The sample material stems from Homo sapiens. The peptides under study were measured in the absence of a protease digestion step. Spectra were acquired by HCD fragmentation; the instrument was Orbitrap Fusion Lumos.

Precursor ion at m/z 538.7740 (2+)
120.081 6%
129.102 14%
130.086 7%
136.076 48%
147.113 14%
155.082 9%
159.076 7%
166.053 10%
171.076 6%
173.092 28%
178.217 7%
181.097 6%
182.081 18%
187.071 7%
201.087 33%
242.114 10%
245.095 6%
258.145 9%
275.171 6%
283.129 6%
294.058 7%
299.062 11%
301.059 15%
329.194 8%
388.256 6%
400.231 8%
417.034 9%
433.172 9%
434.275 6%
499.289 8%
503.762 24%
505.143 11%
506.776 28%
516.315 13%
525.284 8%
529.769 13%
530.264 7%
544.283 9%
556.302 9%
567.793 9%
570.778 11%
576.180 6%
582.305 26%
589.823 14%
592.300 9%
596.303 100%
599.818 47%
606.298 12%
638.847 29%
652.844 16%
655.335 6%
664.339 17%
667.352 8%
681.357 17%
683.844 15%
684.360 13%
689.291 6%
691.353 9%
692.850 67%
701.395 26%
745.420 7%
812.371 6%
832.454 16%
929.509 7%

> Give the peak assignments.
m/z 129.102: y1-H2O
m/z 130.086: y1-NH3
m/z 136.076: imm. Y
m/z 147.113: y1
m/z 258.145: y2-NH3
m/z 275.171: y2
m/z 388.256: y3
m/z 433.172: b4
m/z 499.289: y4-NH3
m/z 516.315: y4
m/z 529.769: prec-H2O(2+)
m/z 530.264: prec-NH3(2+)
m/z 689.291: b6
m/z 701.395: y6

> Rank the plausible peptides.
[-17.0265]-QTYGQQLQK - very strong, 99%

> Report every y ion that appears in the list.
y1, y2, y3, y4 and y6.

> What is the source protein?
Interferon-induced GTP-binding protein Mx1 (MX1, P20591), residues 606 to 614.

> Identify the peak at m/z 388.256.
m/z 388.256, ion y3, the last 3 residues (LQK), charge 1+.